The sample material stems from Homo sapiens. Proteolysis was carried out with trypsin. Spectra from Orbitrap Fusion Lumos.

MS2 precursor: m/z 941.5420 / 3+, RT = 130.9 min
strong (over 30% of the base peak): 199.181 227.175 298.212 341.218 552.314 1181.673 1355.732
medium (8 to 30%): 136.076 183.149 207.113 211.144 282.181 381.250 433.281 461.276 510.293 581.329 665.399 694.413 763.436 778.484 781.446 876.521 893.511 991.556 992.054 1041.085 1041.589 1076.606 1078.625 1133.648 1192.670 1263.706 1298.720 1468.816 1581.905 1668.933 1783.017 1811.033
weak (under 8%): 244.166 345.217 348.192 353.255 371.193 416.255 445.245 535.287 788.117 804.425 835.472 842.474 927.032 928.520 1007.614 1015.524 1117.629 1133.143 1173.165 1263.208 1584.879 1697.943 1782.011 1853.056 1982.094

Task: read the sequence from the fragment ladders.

The uncharged mass of the precursor at m/z 941.5420 (3+) is 2821.604 Da.

y ladder, read from the C-terminal end, beginning with water plus a proton (19.018):
y2 244.166: +225.148 = possibly K + P (order not shown)
y3 341.218: +97.052 = P
y5 552.314: +211.096 = possibly N + P (order not shown)
y6 665.399: +113.085 = L/I
y7 778.484: +113.085 = L/I
y8 893.511: +115.027 = D
y9 1078.625: +185.114 = K(+57.02)
y10 1192.670: +114.045 = N
y11 1355.732: +163.062 = Y
y12 1468.816: +113.084 = L/I
y13 1581.905: +113.089 = L/I
y14 1668.933: +87.028 = S
y15 1782.011: +113.078 = L/I
y16 1853.056: +71.045 = A
y17 1982.094: +129.038 = E
Subtract the last y ion from the whole peptide (MH+): 840.52 = a gap of unknown composition

Reading the b ions from the N-terminus, with a proton (1.007) as the start:
b2 227.175: +226.168 = a gap consistent with L/I + L/I
b3 298.212: +71.037 = A
b4 461.276: +163.064 = Y
b(n) 1041.589: +580.313 = a gap of unknown composition

Between the cleavages of b 461.276 and y 1982.094, by the precursor mass: 380.25 = a gap of unknown composition

These singly charged ions give only part of the sequence: [226.168]AY[380.25]EALSLLYNK(cam)DLL[211.096]P[225.148]. Read L as L or I.

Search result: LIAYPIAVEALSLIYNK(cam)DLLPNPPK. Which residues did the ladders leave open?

- LI: calculated 226.168, observed 226.168
- PIAV: calculated 380.242, observed 380.25
- PN: calculated 211.096, observed 211.096
- PK: calculated 225.148, observed 225.148
The peptide's calculated mass is 2821.599 Da.

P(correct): 90%
Fragment ions: 136.076 immonium Y | 183.149 int. PI-CO | 199.181 a2 | 211.144 int. PI | 227.175 b2 | 244.166 y2 | 282.181 int. PIA | 298.212 b3 | 341.218 y3 | 348.192 int. IAY | 371.193 int. AVEA | 381.250 int. PIAV | 433.281 a4 | 445.245 int. IAYP | 461.276 b4 | 510.293 int. PIAVE | 535.287 y5-NH3 | 552.314 y5 | 581.329 int. PIAVEA | 665.399 y6 | 778.484 y7 | 842.474 y22³⁺ | 893.511 y8 | 927.032 y16²⁺ | 991.556 y17²⁺ | 992.054 y17²⁺ iso1 | 1041.085 y18²⁺ | 1041.589 b10 | 1076.606 y19²⁺ | 1078.625 y9 | 1133.143 y20²⁺ | 1133.648 y20²⁺ iso1 | 1173.165 y21-NH3²⁺ | 1181.673 y21²⁺ | 1192.670 y10 | 1263.208 y22²⁺ | 1263.706 y22²⁺ iso1 | 1298.720 y23²⁺ | 1355.732 y11 | 1468.816 y12 | 1581.905 y13 | 1668.933 y14 | 1782.011 y15 | 1783.017 y15 iso1 | 1853.056 y16 | 1982.094 y17